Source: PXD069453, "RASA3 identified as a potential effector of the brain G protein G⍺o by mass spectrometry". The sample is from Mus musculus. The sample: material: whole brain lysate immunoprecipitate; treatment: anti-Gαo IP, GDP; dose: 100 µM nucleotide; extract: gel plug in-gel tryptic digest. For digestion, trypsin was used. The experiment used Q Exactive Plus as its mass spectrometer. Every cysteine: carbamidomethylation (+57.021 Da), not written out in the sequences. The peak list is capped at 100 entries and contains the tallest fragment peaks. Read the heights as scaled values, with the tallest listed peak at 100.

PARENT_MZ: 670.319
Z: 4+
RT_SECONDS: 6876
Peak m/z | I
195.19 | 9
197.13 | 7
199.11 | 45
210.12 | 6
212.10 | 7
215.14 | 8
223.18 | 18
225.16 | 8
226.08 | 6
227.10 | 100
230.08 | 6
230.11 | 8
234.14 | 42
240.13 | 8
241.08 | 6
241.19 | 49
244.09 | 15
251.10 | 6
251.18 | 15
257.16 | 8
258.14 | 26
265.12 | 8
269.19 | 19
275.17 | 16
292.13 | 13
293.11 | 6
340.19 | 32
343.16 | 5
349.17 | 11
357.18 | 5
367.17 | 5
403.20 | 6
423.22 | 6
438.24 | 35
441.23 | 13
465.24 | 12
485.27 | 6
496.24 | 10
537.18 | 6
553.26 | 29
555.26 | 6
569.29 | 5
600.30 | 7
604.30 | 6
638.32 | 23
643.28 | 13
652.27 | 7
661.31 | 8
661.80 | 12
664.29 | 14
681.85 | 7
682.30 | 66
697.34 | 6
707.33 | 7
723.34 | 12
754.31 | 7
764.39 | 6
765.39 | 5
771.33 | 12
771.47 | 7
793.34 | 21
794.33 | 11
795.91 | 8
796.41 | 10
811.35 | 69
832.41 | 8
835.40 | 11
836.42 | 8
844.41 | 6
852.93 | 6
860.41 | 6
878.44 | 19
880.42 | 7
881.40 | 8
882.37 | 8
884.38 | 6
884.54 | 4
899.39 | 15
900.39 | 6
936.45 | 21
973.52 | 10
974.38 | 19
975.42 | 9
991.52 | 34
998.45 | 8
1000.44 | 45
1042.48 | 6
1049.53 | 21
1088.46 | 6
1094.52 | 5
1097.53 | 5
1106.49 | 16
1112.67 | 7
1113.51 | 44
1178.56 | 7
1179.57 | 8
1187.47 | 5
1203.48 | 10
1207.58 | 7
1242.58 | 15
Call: (ac)-LLTQHENIKNEIDNYEEDYQK
Conf.: 85%
Alternative assignments: none
Modifications: acetylation on the N-terminus | Elemental formula: C116H176N30O43 | Theoretical neutral mass: 2677.2508 Da | Backbone bonds with an ion: 13 of 20 | Source protein: Spectrin beta chain, non-erythrocytic 1 (Sptbn1, Q62261) | Order not fixed by the main ion series: L1-L2, T3-E6, K9-E11, Q20-K21
Fragment annotation: a2 = 241.19; b2-H2O = 251.18; y2-H2O = 257.16; y2-NH3 = 258.14; b2 = 269.19; y2 = 275.17; int IDN = 343.16; int ENI = 357.18; int TQH = 367.17; y3 = 438.24; int ENIK = 485.27; int YEED = 537.18; y4 = 553.26; y5-H2O = 664.29; b11 2+ = 681.85; y5 = 682.30; b6 = 764.39; y6-H2O = 793.34; y6-NH3 = 794.33; b13 2+ = 795.91; b13 2+ isotope = 796.41; y6 = 811.35; b14-NH3 2+ = 844.41; b14 2+ = 852.93; b7 = 878.44; b8-H2O = 973.52; b8 = 991.52; y8 = 1088.46; y9 = 1203.48